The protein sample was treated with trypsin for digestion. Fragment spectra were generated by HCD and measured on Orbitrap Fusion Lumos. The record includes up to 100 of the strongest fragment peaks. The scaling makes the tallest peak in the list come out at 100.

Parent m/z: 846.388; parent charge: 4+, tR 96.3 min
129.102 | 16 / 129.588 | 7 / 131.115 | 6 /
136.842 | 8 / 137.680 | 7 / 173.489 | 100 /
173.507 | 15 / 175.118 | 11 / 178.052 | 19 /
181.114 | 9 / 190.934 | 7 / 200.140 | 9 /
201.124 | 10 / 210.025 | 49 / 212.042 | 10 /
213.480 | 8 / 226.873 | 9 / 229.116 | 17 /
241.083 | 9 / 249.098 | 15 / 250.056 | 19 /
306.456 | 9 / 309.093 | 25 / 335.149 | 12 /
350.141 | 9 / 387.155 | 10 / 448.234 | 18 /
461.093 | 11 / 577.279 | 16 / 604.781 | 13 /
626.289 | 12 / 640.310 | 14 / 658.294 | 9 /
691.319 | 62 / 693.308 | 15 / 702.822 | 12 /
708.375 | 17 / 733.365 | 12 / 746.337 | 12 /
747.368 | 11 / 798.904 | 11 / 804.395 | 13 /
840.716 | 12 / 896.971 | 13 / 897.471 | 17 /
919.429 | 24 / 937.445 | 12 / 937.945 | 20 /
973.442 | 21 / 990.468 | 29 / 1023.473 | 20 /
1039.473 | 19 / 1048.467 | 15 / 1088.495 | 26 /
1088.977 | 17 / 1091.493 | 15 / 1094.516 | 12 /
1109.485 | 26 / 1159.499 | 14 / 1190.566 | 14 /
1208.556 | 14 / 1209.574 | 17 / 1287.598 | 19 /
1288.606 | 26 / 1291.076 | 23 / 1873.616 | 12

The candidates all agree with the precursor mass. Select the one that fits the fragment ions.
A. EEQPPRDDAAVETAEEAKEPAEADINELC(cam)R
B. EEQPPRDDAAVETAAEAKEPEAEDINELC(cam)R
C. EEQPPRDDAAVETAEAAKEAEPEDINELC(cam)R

A

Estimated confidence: very high
Ion assignments: 175.118 y(1)+, 241.083 b(2)-H2O+, 335.149 y(2)+, 387.155 b(3)+, 448.234 y(3)+, 577.279 y(4)+, 604.781 b(11)++, 626.289 internal PRDDAA, 691.319 y(5)+, 746.337 b(14)-H2O++, 804.395 y(6)+, 919.429 y(7)+, 937.445 y(16)++, 937.945 y(16)++ M+1, 973.442 y(8)-NH3+, 990.468 y(8)+, 1023.473 y(18)++, 1039.473 b(19)-H2O++, 1048.467 b(19)++, 1088.495 b(20)-NH3++, 1091.493 b(10)-H2O+, 1109.485 b(10)+, 1190.566 y(10)+, 1208.556 b(11)+, 1287.598 y(11)+, 1288.606 y(11)+ M+1